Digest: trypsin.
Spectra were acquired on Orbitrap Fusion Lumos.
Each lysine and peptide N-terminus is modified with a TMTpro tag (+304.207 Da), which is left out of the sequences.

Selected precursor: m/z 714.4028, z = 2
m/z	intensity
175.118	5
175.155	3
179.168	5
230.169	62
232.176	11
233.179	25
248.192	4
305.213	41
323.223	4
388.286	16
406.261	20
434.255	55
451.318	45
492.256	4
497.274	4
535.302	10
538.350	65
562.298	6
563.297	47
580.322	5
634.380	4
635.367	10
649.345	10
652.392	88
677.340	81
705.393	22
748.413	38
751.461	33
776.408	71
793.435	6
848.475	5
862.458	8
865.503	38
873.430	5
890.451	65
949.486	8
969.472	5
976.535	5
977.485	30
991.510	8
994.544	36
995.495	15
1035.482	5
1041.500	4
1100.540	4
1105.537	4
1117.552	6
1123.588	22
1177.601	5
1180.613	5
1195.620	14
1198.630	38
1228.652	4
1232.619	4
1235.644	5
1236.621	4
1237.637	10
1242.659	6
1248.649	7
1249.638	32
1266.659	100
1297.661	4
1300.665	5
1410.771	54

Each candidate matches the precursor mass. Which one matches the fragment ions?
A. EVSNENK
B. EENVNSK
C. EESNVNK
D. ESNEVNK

Answer: B

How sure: 0.99
Annotation:
ion	m/z
whole tag	305.21
a1	406.26
b1	434.26
y1	451.32
a2	535.30
y2	538.35
b2	563.30
y3-18	634.38
y3-17	635.37
a3	649.35
y3	652.39
b3	677.34
precursor-18^2	705.39
a4	748.41
y4	751.46
b4	776.41
y5-17	848.48
a5	862.46
y5	865.50
b5-17	873.43
b5	890.45
a6	949.49
y6-18	976.54
b6	977.49
y6	994.54